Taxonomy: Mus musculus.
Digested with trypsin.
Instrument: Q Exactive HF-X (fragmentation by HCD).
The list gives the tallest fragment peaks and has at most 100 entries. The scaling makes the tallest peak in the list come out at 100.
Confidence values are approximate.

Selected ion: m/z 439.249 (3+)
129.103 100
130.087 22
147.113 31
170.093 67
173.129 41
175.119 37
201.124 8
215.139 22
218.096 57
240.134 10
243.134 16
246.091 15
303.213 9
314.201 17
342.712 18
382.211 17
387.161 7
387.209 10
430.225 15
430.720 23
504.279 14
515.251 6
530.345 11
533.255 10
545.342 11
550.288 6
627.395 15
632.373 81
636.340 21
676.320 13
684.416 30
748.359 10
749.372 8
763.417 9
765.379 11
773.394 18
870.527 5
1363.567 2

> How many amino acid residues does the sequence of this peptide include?
Residue count: 12.

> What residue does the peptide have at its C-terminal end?
Arginine, symbol R.

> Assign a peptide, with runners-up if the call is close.
1. KESTSVGPQVKR: almost certain, 99%

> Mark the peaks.
m/z 175.119: y1+
m/z 240.134: b2-H2O+
m/z 303.213: y2+
m/z 314.201: y5++
m/z 342.712: y6++
m/z 382.211: int. VGPQ
m/z 515.251: b5-H2O+
m/z 530.345: y4+
m/z 533.255: b5+
m/z 627.395: y5+
m/z 684.416: y6+
m/z 870.527: y8+